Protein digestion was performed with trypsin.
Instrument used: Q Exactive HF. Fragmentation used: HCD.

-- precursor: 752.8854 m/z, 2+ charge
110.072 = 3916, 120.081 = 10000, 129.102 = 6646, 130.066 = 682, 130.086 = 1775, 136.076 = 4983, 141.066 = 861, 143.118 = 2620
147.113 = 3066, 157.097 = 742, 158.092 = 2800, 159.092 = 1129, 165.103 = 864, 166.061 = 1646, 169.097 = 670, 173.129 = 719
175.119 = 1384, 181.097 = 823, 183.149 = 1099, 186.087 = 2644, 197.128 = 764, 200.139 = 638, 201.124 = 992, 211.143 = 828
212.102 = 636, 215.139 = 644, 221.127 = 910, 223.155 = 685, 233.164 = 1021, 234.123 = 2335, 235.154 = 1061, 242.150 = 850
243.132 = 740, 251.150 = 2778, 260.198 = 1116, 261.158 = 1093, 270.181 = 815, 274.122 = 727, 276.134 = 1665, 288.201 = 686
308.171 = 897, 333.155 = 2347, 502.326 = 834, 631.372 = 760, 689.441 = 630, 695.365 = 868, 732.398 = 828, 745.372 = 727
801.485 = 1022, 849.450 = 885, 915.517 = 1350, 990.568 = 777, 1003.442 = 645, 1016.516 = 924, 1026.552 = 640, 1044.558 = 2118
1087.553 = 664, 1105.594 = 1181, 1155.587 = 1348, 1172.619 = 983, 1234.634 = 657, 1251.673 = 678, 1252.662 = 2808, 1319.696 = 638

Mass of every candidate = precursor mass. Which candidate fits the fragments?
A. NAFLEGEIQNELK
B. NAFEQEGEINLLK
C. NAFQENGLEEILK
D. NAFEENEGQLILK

Best fit: C
Count the b and y ions that match: 6 for A, 7 for B, 12 for C and 6 for D.

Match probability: 0.99
Ions assigned: 120.081 = imm. F; 129.102 = y1-H2O; 130.086 = y1-NH3; 147.113 = y1; 158.092 = a2; 186.087 = b2; 260.198 = y2; 333.155 = b3; 502.326 = y4; 631.372 = y5; 801.485 = y7; 915.517 = y8; 1003.442 = b9; 1026.552 = y9-H2O; 1044.558 = y9; 1155.587 = y10-NH3; 1172.619 = y10; 1319.696 = y11